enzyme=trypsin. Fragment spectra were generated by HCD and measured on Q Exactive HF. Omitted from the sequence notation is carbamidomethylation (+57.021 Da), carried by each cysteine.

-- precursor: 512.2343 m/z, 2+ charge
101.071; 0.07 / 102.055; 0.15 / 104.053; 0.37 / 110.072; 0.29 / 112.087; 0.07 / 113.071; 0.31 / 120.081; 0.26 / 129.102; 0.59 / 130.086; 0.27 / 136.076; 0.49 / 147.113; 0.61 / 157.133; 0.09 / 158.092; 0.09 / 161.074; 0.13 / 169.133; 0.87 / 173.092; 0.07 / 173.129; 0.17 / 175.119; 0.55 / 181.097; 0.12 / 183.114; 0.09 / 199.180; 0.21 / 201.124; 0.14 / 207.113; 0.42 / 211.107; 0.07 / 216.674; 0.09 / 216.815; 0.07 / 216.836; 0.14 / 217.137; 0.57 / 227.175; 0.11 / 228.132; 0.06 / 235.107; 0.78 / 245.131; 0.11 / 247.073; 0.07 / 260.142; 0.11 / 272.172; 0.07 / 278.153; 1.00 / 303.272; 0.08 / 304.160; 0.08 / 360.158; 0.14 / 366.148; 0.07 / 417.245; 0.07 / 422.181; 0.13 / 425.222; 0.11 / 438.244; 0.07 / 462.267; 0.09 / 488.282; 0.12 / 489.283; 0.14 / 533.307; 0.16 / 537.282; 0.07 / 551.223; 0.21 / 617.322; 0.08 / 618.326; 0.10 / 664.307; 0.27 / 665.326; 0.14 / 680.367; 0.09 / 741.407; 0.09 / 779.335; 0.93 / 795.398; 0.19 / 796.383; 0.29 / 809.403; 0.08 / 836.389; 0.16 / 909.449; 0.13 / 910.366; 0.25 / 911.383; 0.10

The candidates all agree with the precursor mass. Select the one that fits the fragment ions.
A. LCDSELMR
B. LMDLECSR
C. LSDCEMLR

Answer B: LMDLECSR.

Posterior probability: 0.99
Fragment matches:
- immonium E, 102.06
- immonium M, 104.05
- immonium R-17, 112.09
- y1-17, 158.09
- y1, 175.12
- a2, 217.14
- b2, 245.13
- b3, 360.16
- y3, 422.18
- y4, 551.22
- y5, 664.31
- y6, 779.34
- y7, 910.37